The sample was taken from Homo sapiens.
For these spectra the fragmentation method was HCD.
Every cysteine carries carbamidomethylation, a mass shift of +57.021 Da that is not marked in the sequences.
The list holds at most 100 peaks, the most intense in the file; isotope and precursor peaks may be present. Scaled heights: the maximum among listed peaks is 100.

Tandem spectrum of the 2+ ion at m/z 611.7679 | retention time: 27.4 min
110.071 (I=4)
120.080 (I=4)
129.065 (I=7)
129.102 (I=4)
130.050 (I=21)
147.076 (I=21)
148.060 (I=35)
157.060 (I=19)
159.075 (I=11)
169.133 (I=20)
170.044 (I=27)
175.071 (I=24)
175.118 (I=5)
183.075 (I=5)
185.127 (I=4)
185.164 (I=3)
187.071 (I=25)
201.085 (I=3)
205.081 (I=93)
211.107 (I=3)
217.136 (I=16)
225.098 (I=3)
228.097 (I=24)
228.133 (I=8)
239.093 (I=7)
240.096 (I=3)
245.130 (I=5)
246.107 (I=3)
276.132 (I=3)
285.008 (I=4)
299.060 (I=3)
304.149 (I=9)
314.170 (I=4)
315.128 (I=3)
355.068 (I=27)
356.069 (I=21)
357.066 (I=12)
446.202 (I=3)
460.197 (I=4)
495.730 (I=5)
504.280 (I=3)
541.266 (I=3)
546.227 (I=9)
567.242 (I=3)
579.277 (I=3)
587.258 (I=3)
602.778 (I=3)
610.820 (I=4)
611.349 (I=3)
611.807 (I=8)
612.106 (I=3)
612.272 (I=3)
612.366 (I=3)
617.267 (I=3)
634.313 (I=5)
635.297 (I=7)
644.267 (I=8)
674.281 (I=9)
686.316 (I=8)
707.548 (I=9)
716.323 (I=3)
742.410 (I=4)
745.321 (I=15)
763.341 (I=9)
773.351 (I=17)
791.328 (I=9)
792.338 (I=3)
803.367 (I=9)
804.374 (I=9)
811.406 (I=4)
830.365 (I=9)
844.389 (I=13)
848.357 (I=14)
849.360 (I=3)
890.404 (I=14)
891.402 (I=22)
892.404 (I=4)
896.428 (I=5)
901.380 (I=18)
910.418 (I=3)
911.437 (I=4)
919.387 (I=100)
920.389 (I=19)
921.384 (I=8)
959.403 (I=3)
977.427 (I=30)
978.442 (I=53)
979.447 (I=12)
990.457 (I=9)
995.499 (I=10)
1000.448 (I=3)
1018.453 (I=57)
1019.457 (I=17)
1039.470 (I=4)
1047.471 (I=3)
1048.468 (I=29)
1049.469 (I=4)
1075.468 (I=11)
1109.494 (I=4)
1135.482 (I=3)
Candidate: SSASSSHFGAVGE 99%
Formula: C50H75N15O21
Observed mass: 1221.521 Da
Peaks accounted for: 148.06 is y1, 205.08 is y2, 304.15 is y3, 579.28 is y6, 716.32 is y7, 803.37 is y8, 890.40 is y9, 977.43 is y10, 1048.47 is y11, 1135.48 is y12, 175.07 is b2, 246.11 is b3, 644.27 is b7, 791.33 is b8, 848.36 is b9, 919.39 is b10, 460.20 is b10²⁺, 1018.45 is b11, 1075.47 is b12, 130.05 is y1-H2O, 187.07 is y2-H2O, 157.06 is b2-H2O, 228.10 is b3-H2O, 315.13 is b4-H2O, 901.38 is b10-H2O, 1000.45 is b11-H2O, 147.08 is a2, 990.46 is a11, 129.07 is int(GA), 159.08 is int(SA), 225.10 is int(SH), 228.13 is int(GAV), 276.13 is int(FGA), 110.07 is imm(H), 120.08 is imm(F), 792.34 is b8 13C, 804.37 is y8 13C, 849.36 is b9 13C, 920.39 is b10 13C, 1019.46 is b11 13C, 1049.47 is y11 13C